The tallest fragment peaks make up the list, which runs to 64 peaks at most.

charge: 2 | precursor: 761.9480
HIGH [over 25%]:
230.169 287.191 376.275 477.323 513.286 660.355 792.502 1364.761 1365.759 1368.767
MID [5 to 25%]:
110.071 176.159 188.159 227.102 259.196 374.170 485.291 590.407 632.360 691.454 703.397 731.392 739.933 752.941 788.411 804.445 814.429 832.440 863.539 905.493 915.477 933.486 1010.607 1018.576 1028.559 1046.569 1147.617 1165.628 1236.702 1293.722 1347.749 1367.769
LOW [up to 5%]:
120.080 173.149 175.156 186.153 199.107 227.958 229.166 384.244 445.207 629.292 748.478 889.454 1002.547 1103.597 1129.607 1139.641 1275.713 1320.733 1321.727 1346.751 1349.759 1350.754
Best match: [+229.1629]-GPEFATTLTK[+229.1629] (prob. 99%)
Mods: a TMT 6/10/11-plex tag on the N-terminus and a TMT 6/10/11-plex tag on K10 | Molecular formula: C64[13C]8H117N13[15N]2O20 | Monoisotopic mass: 1521.8808 Da | Precursor mass error: +0.4 ppm | Intensity explained: 71% | Source protein: Phenylalanine--tRNA ligase alpha subunit (alpha-PheRS, Q9W3J5) | Precursor neutral mass: 1521.881 Da | Order not shown by the fragments: none
Interpreted peaks: 120.080: F immonium; 199.107: int. PE-CO; 227.102: int. PE; 230.169: tag ion; 259.196: a1; 287.191: b1; 374.170: int. PEF; 376.275: y1; 384.244: b2; 445.207: int. PEFA; 477.323: y2; 485.291: a3; 513.286: b3; 590.407: y3; 632.360: a4; 660.355: b4; 691.454: y4; 703.397: a5; 731.392: b5; 752.941: precursor-H2O(2+); 792.502: y5; 804.445: a6; 814.429: b6-H2O; 832.440: b6; 863.539: y6; 905.493: a7; 915.477: b7-H2O; 933.486: b7; 1010.607: y7; 1018.576: a8; 1028.559: b8-H2O; 1046.569: b8; 1129.607: b9-H2O; 1139.641: y8; 1147.617: b9; 1236.702: y9

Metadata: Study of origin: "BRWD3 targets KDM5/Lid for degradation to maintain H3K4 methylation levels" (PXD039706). The sample material stems from Drosophila melanogaster. The study asks how the Cul4-DDB1 substrate receptor BRWD3 controls H3K4 methylation in Drosophila. Anti-HA immunoprecipitates from embryos expressing BRWD3-HA and from Oregon-R control embryos (three biological replicates each) were TMT-labelled, pooled and analysed together to find BRWD3 interactors. The sample: material: embryos; time: 18-24 h after egg laying; extract: anti-HA immunoprecipitation; mixed conditions: BRWD3-HA IP and Oregon-R control IP, 3 replicates each. Proteins were subjected to digestion with trypsin. The spectra come from Orbitrap Fusion, and fragmentation was by HCD.